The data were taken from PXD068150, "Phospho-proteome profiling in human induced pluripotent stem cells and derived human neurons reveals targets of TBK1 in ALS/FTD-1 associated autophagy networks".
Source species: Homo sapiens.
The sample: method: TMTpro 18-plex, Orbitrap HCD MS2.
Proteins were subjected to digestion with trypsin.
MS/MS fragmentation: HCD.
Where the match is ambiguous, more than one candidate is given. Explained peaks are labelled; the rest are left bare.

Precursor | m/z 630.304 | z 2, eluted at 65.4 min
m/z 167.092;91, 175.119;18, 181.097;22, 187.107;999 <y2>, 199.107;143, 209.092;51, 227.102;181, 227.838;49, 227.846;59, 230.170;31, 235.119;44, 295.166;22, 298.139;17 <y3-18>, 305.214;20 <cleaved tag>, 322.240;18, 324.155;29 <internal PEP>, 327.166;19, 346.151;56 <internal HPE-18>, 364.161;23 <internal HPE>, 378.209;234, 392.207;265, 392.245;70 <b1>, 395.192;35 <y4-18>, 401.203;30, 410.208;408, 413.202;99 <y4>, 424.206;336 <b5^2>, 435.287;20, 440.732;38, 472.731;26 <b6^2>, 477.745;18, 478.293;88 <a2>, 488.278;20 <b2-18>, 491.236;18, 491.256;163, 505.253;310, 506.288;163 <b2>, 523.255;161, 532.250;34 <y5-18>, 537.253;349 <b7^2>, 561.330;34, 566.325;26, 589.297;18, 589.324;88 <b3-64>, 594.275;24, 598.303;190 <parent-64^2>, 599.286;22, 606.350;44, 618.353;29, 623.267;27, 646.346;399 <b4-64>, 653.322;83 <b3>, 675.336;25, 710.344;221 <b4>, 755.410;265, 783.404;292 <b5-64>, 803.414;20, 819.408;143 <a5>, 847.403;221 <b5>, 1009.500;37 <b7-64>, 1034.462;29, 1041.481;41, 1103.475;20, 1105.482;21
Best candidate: [TMTpro]-SNM[Oxidation]GHPEPA
Conf.: 99%
Close rivals: none found
Mods: a TMTpro tag on the N-terminus and oxidation on M3 | Elemental formula: C46[13C]7H83N13[15N]2O18S | Theoretical neutral mass: 1258.5937 Da | Intensity explained: 57% | Cleavages seen: 7 of 8 | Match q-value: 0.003 | Protein: Fatty acid synthase (FASN, P49327) | Location: 327-335 | Organism: Homo sapiens | Termini: one end was not made by the enzyme | Residues the ladder does not order: P8-A9